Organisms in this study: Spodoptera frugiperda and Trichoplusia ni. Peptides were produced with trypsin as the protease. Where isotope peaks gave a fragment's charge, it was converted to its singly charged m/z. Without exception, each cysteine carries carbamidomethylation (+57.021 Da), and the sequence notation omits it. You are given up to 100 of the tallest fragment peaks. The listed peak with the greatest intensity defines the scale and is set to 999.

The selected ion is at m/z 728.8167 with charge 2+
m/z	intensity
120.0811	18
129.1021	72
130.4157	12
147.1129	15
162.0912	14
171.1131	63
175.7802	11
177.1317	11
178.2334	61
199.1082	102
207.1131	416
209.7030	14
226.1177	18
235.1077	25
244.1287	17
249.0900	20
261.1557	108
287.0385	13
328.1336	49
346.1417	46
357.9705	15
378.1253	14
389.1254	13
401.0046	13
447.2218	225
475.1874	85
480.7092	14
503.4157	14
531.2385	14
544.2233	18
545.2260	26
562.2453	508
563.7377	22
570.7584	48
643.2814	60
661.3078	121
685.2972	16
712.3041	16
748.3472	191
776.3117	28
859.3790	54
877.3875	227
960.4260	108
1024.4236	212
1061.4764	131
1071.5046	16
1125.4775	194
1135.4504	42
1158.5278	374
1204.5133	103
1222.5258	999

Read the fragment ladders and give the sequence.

The 2+ precursor at m/z 728.8167 corresponds to a neutral mass of 1455.619 Da.

With water plus a proton (19.018) as the starting point, the y ladder from the C-terminus reads:
y1 147.1129: +128.0951 = K
y2 261.1557: +114.0428 = N
y? 447.2218: +186.0661 = a gap that fits W, or A + D, or E + G (order open)
y? 562.2453: +115.0235 = tentatively D
y? 661.3078: +99.0625 = V
y? 748.3472: +87.0394 = S
y? 877.3875: +129.0403 = E
y? 1024.4236: +147.0361 = M(+15.99)
y? 1125.4775: +101.0539 = T
y? 1222.5258: +97.0483 = P
Gap from the last y ion to MH+: 234.10 = a gap that fits A + Y, or F + S, or H + P (order open)

These steps get as far as <gap 234.10>PTM[+15.9949]ESV<gap 115.0235><gap 186.0661>NK, leaving the gaps open.

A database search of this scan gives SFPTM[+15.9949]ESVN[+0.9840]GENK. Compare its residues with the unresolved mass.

- SF: calculated 234.100, observed 234.10
- N[+0.9840]: calculated 115.027, observed 115.0235
- GE: calculated 186.064, observed 186.0661
Its calculated mass is 1455.619 Da, and the precursor gives 1455.619.

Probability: 99%
Peak labels: 120.0811 -> imm(F) | 129.1021 -> y1-H2O | 147.1129 -> y1 | 171.1131 -> int PT-CO | 199.1082 -> int PT | 207.1131 -> a2 | 235.1077 -> b2 | 244.1287 -> y2-NH3 | 249.0900 -> int TM[+15.9949] | 261.1557 -> y2 | 328.1336 -> int PTM[+15.9949]-H2O | 346.1417 -> int PTM[+15.9949] | 447.2218 -> y4 | 475.1874 -> int PTM[+15.9949]E | 545.2260 -> y5-NH3 | 562.2453 -> y5 | 661.3078 -> y6 | 685.2972 -> y12++ | 748.3472 -> y7 | 859.3790 -> y8-H2O | 877.3875 -> y8 | 960.4260 -> y9-CH4SO | 1024.4236 -> y9 | 1061.4764 -> y10-CH4SO | 1125.4775 -> y10 | 1158.5278 -> y11-CH4SO | 1204.5133 -> y11-H2O | 1222.5258 -> y11